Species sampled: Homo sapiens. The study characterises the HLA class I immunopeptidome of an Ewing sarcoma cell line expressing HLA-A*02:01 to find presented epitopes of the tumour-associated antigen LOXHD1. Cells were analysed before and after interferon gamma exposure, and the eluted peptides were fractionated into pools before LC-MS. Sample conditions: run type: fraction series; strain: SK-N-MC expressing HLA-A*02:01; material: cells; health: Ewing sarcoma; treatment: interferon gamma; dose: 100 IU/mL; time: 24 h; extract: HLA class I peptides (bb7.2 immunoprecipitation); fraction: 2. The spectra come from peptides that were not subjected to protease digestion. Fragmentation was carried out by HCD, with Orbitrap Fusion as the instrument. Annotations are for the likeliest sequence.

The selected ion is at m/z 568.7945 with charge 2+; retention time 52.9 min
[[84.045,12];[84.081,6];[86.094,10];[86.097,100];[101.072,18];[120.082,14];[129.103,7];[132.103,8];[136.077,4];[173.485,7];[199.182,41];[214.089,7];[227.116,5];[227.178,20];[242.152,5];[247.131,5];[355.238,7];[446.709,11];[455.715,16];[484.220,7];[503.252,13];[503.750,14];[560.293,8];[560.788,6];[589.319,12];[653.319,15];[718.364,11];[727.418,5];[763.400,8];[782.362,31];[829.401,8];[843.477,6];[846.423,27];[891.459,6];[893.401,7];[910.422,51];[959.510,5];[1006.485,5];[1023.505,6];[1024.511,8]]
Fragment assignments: 132.10 (y1 +I), 653.32 (y5), 782.36 (y6 +E), 910.42 (y7 +Q), 455.72 (y7^2), 1023.51 (y8 +L), 227.18 (b2 +IL), 355.24 (b3 +Q), 727.42 (b6 +ESR), 503.25 (b8^2 +MM[+15.9949]), 589.32 (y5-CH4SO), 718.36 (y6-CH4SO), 846.42 (y7-CH4SO), 893.40 (y7-NH3), 446.71 (y7-H2O^2), 959.51 (y8-CH4SO), 1006.49 (y8-NH3), 199.18 (a2), 242.15 (int(LQ)), 84.05 (imm E-H2O), 86.10 (imm L/I), 101.07 (imm Q), 503.75 (b8^2 M+1), 1024.51 (y8 M+1)
Peptide candidates:
1. ILQESRMM[+15.9949]I (60%)
2. ILQESRM[+15.9949]MI (40%)
Localization is not certain.
Protein match: Tubulin-specific chaperone A (TBCA, O75347); Position in protein: 56-64; Organism: Homo sapiens